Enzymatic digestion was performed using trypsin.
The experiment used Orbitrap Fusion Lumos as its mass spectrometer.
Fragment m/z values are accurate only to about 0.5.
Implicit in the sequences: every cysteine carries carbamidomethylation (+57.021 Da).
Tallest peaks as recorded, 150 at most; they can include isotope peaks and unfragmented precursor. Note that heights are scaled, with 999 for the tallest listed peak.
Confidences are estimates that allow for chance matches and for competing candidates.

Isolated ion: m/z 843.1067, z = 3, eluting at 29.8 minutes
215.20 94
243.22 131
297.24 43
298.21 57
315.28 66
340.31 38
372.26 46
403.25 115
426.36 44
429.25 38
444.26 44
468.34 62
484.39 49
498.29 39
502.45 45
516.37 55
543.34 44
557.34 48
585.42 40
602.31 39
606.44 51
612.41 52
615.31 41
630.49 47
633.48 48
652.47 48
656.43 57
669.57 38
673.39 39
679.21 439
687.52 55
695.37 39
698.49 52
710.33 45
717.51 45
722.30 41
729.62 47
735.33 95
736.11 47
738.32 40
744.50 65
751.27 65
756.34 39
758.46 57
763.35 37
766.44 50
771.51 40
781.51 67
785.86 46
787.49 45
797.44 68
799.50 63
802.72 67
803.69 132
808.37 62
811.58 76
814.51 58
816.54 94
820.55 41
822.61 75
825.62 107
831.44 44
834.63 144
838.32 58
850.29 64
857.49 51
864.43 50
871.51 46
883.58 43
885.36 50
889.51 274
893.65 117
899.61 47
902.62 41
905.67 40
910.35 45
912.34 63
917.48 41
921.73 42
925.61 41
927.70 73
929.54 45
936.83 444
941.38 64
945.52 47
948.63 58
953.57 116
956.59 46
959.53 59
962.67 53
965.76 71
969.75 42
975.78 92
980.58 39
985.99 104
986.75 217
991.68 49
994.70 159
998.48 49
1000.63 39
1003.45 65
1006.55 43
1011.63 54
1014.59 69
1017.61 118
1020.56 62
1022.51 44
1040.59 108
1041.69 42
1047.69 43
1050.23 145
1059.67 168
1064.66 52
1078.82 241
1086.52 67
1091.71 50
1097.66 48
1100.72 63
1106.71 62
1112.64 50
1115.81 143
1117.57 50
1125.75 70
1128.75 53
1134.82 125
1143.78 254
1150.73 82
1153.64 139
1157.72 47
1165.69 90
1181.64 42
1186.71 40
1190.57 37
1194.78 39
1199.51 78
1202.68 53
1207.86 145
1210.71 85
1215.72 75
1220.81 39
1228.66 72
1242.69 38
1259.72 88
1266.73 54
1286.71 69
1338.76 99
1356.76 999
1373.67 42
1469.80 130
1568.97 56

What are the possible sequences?
IEEGQVSTEVVPGGKKPWSDSLGK
How sure: very high

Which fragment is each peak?
y13 (1356.76), y18^2+ (936.83), y13^2+ (679.21), y8 (889.51), y21^2+ (1078.82), y20^2+ (1050.23), y23^2+ (1207.86), b11-H2O or b22-H2O^2+ (1153.64), b2 (243.22), y9 (1017.61), y19^2+ (985.99), y13-H2O (1338.76), a2 or b4^2+ (215.20), a8 (816.54), y12 (1259.72), b6 (656.43), y11 (1202.68), y6 (606.44), b5 (557.34), b3 (372.26), b4 (429.25)

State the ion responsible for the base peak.
mz=1356.76; ion=y13; description=the last 13 residues (PGGKKPWSDSLGK), charge 1+

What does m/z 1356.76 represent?
m/z 1356.76 is identified as y13, representing the last 13 residues (PGGKKPWSDSLGK), charge 1+.